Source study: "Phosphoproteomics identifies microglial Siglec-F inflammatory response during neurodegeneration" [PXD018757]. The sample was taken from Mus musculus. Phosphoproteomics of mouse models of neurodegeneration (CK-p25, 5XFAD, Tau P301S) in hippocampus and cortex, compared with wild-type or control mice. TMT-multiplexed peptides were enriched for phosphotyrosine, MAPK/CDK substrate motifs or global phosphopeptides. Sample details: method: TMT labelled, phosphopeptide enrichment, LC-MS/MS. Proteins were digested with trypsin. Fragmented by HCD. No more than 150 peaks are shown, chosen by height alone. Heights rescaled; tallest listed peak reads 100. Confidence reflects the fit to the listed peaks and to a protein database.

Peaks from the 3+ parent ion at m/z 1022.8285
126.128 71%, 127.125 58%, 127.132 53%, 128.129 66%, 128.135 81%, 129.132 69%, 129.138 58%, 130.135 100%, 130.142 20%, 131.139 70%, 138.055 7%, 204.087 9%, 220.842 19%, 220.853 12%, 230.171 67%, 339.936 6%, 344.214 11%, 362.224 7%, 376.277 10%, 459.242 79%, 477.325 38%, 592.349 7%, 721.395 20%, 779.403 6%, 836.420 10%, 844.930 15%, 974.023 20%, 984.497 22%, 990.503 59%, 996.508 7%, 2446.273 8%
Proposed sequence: [TMT6plex]-NDGVK[TMT6plex]ESS[Phospho]ESTNTTIEDEDTK[TMT6plex]
Match confidence: 0.25
Could also be: [TMT6plex]-NDGVK[TMT6plex]ES[Phospho]SESTNTTIEDEDTK[TMT6plex] (0.25); [TMT6plex]-NDGVK[TMT6plex]ESSES[Phospho]TNTTIEDEDTK[TMT6plex] (0.25); [TMT6plex]-NDGVK[TMT6plex]ESSEST[Phospho]NTTIEDEDTK[TMT6plex] (0.15)
Protein: Calcium/calmodulin-dependent protein kinase type II subunit alpha (Camk2a, P11798) | Position in protein: 324-344 | Protein's organism: Mus musculus
Fragment ions (best match): 126.128 is reporter ion, 127.125 is reporter ion, 127.132 is reporter ion, 128.129 is reporter ion, 128.135 is reporter ion, 129.132 is reporter ion, 129.138 is reporter ion, 130.135 is reporter ion, 130.142 is reporter ion, 131.139 is reporter ion, 230.171 is intact tag, 344.214 is b1, 376.277 is y1, 459.242 is b2, 477.325 is y2, 592.349 is y3, 721.395 is y4, 836.420 is y5, 844.930 is b12-98^2